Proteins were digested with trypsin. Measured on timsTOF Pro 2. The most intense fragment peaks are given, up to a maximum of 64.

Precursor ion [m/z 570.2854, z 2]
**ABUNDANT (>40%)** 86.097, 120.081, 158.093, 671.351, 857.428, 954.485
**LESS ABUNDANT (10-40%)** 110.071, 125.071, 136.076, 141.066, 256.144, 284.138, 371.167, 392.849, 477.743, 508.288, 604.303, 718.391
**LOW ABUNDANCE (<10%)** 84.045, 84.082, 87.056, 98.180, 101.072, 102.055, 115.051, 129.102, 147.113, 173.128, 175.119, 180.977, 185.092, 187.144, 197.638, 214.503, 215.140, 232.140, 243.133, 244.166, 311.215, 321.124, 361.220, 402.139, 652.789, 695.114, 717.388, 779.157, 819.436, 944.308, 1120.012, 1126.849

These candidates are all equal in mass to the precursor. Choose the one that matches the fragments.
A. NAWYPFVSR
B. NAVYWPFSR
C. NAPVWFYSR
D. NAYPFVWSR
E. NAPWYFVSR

The answer is NAPWYFVSR, option E. Matched b and y ions by option: 5 for A, 3 for B, 4 for C, 3 for D and 7 for E.

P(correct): 0.99
Ions assigned:
175.119 → y1
361.220 → y3
508.288 → y4
671.351 → y5
857.428 → y6
954.485 → y7
477.743 → y7^2
87.056 → a1
158.093 → a2
256.144 → PW-CO internal
284.138 → PW internal
120.081 → imm(F)
136.076 → imm(Y)